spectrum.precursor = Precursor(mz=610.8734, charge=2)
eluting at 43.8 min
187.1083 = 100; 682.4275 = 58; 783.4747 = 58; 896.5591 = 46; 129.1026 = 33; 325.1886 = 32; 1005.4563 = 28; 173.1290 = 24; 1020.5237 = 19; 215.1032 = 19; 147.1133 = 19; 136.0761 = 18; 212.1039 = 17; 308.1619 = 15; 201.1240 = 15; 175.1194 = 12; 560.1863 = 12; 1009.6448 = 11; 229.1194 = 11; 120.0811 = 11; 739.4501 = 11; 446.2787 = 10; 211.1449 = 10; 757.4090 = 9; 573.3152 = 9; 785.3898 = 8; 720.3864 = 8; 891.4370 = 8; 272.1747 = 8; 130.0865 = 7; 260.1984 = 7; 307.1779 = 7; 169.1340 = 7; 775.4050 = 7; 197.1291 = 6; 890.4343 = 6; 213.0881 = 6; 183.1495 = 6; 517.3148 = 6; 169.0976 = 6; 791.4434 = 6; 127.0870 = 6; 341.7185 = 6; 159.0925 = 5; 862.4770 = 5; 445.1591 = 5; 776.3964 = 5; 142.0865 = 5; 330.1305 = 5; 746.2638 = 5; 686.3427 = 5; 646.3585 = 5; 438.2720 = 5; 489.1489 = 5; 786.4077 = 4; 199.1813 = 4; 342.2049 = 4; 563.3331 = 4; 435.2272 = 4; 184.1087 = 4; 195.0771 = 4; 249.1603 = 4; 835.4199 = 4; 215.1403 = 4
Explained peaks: y6+ 682.4275, y7+ 783.4747, y8+ 896.5591, b3+ 325.1886, b2+ 212.1039, b3-NH3+ 308.1619, y1+ 175.1194, y9+ 1009.6448, y2+ 272.1747, b3-H2O+ 307.1779, y6++ 341.7185, b4+ 438.2720, a2+ 184.1087, b2-NH3+ 195.0771
Sequence: NPLITPVITPR - secure
PTMs: none
Error: +2.8 ppm
Bond coverage: 6 of 10
Neutral mass: 1219.732 Da
Order not fixed by the main ion series: N1-P2, P6-T9

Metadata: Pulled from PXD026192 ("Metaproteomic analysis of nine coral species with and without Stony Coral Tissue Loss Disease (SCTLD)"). The sample: organism: Pseudodiploria clivosa; material: coral nubbin (tissue with skeleton). Digestion protease: trypsin. Instrument for these spectra: Orbitrap Fusion Lumos.